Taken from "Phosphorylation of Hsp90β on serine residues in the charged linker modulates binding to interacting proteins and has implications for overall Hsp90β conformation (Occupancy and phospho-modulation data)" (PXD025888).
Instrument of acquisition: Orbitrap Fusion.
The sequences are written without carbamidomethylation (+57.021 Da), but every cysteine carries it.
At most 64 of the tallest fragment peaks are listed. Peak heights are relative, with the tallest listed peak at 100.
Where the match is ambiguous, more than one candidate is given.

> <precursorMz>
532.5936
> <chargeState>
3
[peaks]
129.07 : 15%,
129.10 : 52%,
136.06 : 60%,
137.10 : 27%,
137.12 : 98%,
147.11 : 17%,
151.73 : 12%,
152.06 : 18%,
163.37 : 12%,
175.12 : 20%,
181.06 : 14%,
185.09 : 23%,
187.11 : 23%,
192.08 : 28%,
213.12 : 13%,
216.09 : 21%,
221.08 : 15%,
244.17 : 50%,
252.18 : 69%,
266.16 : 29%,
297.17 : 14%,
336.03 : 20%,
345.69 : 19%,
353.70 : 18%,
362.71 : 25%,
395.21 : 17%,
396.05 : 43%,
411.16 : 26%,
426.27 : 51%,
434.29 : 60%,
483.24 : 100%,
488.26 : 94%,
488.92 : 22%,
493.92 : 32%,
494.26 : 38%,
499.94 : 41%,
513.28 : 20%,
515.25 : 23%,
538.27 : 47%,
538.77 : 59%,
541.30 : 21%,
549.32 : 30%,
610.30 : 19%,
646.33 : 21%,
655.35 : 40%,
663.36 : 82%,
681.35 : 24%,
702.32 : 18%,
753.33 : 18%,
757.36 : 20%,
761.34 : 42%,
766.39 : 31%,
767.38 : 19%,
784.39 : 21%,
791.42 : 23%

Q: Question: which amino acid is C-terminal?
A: It is lysine (K).

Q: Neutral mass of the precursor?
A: First m/z − 1.00728, then × 3: 1594.759 Da.

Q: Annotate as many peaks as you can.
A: 252.18 y2+ +PK[Label:13C(6)15N(2)] | 761.34 y6+ | 137.12 y1-H2O+ | 434.29 y4-H3PO4+ | 515.25 y4-NH3+ | 549.32 y5-H3PO4+ | 663.36 y6-H3PO4+ | 791.42 y7-H3PO4+ | 488.26 y9-H3PO4++ | 681.35 y12-H3PO4++ | 345.69 b6-NH3++ | 499.94 precursor-H3PO4+++

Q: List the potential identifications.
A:
1. K[Label:13C(6)15N(2)]KEEPSQNDIS[Phospho]PK[Label:13C(6)15N(2)] (high, 99%)

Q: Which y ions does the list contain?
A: y2 and y6.

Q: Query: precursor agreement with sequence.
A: From the calculated m/z, 532.5931, an error of +0.9 ppm follows.